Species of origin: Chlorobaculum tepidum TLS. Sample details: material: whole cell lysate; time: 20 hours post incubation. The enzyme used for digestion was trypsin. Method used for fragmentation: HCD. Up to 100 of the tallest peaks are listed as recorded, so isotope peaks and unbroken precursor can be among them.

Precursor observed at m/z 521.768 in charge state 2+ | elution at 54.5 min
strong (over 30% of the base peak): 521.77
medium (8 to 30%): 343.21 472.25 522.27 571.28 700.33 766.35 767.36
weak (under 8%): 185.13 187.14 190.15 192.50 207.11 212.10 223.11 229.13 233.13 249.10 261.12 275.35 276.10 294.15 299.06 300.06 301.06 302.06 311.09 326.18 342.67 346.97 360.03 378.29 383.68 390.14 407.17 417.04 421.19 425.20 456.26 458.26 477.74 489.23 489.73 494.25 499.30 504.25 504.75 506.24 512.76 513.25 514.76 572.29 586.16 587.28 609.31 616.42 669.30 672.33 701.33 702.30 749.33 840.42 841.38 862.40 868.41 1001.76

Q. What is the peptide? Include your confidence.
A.
* ALRDDEPAR - 0.99

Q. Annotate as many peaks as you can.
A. 185.13 b2+, 229.13 y2-NH3+, 326.18 y3-NH3+, 343.21 y3+, 421.19 y7-NH3++, 456.26 b4+, 472.25 y4+, 477.74 y8-NH3++, 512.76 p-H2O++, 513.25 p-NH3++, 521.77 p++, 522.27 p++ isotope, 571.28 b5+, 572.29 b5+ isotope, 587.28 y5+, 672.33 a6+, 700.33 b6+, 701.33 b6+ isotope, 702.30 y6+, 840.42 a8+, 841.38 y7-NH3+, 868.41 b8+

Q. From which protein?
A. Glycosyl hydrolase, family 65 (CT0838, Q8KE52), residues 549 to 557.